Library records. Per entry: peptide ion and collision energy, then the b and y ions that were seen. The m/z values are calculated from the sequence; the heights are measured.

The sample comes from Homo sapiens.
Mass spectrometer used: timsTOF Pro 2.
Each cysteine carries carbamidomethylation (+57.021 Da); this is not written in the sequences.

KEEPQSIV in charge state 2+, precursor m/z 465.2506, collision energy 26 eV
387.187 999 b3
543.314 547 y5
612.299 595 b5
699.331 824 b6
812.415 801 b7

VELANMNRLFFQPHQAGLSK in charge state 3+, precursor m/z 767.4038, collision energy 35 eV
229.118 378 b2
342.202 370 b3
404.250 554 y4
413.239 591 b4
419.233 509 y8^2
521.279 389 b9^2
556.796 370 y10^2
594.813 340 b10^2
740.405 625 y7
772.366 127 b7
821.944 438 y14^2
837.458 318 y8
887.464 411 y15^2
913.462 483 b15^2
944.486 217 y16^2
948.981 307 b16^2
965.516 292 y9
980.005 445 y17^2
1034.033 314 b18^2
1036.547 999 y18^2
1041.551 314 b9
1077.549 322 b19^2
1101.068 288 y19^2
1112.585 135 y10
1188.619 187 b10

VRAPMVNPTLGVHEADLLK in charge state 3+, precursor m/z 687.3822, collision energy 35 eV
260.197 182 y2
327.214 148 b3
373.281 243 y3
384.713 264 b7^2
413.227 418 y7^2
424.267 201 b4
433.239 380 b8^2
483.763 294 b9^2
488.308 203 y4
491.272 353 y9^2
547.814 253 y10^2
555.307 346 b5
559.345 194 y5
568.816 317 b11^2
618.350 141 b12^2
646.864 203 y12^2
654.376 999 b6
686.880 207 b13^2
688.388 549 y6
703.886 158 y13^2
751.401 222 b14^2
768.419 239 b7
786.919 122 b15^2
825.446 302 y7
844.433 425 b16^2
867.466 340 y16^2
900.975 275 b17^2
902.985 194 y17^2
924.515 133 y8
957.517 249 b18^2
966.519 120 b9
981.536 490 y9
1079.603 65 b10
1094.620 298 y10
1136.625 116 b11
1195.668 154 y11
1235.693 144 b12
1292.721 175 y12
1406.764 59 y13

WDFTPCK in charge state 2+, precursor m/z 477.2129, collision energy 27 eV
302.114 193 b2
307.143 342 y2
404.196 999 y3
449.182 271 b3
505.244 480 y4
647.282 120 b5
652.312 623 y5
767.339 203 y6
807.313 201 b6

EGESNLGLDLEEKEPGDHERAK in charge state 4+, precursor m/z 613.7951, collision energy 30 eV
320.680 740 y5^2
374.251 463 y3
403.146 662 b4
455.230 193 y8^2
503.294 746 y4
517.189 554 b5
519.752 999 y9^2
583.799 764 y10^2
640.353 716 y5
648.321 566 y11^2
687.294 361 b7
712.842 800 y12^2
755.379 343 y6
769.384 680 y13^2
800.378 205 b8
826.897 584 y14^2
883.439 488 y15^2
909.454 343 y8
911.950 957 y16^2
915.405 451 b9
968.492 548 y17^2
1038.496 355 y9

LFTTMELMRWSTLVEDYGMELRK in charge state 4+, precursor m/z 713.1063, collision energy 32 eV
261.160 132 b2
362.207 419 b3
448.737 999 y7^2
545.341 471 y4
620.306 431 y10^2
676.381 390 y5
733.403 385 y6
855.441 52 b14^2
941.978 500 y15^2
1011.493 276 y8
1064.040 528 y17^2
1140.535 505 y9
1194.081 591 y19^2
1239.604 270 y10

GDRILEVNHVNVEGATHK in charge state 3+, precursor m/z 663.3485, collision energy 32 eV
284.172 490 y2
329.157 316 b3
385.219 467 y3
517.773 434 b9^2
555.325 754 b5
567.307 999 b10^2
603.305 476 y11^2
624.328 391 b11^2
642.321 551 y6
717.360 434 y13^2
741.389 226 y7
766.894 415 b14^2
783.436 467 b7
830.444 339 y15^2
855.432 457 y8
897.479 316 b8
954.500 288 y9
1034.538 325 b9

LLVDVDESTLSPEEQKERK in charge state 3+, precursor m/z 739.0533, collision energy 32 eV
227.175 651 b2
303.214 363 y2
326.244 462 b3
441.271 363 b4
522.278 405 y8^2
540.339 323 b5
622.336 299 y10^2
655.366 167 b6
672.859 377 y11^2
716.376 494 y12^2
780.897 483 y13^2
784.409 238 b7
817.453 352 y6
838.410 302 y14^2
887.945 459 y15^2
945.458 999 y16^2
972.488 178 b9
994.992 828 y17^2
1043.548 171 y8
1051.534 661 y18^2
1085.573 160 b10
1130.580 366 y9
1172.604 192 b11